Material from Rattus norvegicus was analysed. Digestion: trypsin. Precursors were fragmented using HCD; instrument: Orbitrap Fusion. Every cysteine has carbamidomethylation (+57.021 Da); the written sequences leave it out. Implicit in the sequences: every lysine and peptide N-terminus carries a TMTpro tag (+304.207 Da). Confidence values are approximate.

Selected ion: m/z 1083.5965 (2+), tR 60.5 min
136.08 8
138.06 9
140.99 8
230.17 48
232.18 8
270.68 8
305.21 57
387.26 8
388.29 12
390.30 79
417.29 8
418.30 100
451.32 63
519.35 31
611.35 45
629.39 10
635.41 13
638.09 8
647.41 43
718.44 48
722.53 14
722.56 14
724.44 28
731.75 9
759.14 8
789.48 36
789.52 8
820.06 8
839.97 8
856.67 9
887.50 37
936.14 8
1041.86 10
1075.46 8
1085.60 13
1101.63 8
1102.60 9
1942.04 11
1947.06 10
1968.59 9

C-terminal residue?
K = lysine.

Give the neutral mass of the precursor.
Taking the proton mass 1.00728 off the m/z and then multiplying by 2 gives 2165.178 Da.

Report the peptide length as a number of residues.
Number of residues: 13.

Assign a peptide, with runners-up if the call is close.
ITQAAM(ox)ETIYLCK
Est. probability: 0.99

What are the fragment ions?
imm(Y) at 136.08, cleaved tag at 305.21, a(1) at 390.30, b(1) at 418.30, y(1) at 451.32, b(2) at 519.35, y(2) at 611.35, b(3)-H2O at 629.39, b(3) at 647.41, b(4) at 718.44, y(3) at 724.44, b(5) at 789.48, y(4) at 887.50, y(6) at 1101.63, b(8)-CH4SO at 1102.60

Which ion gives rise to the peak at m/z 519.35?
The annotation at m/z 519.35 is b(2), which stands for the first 2 residues (IT), charge 1+.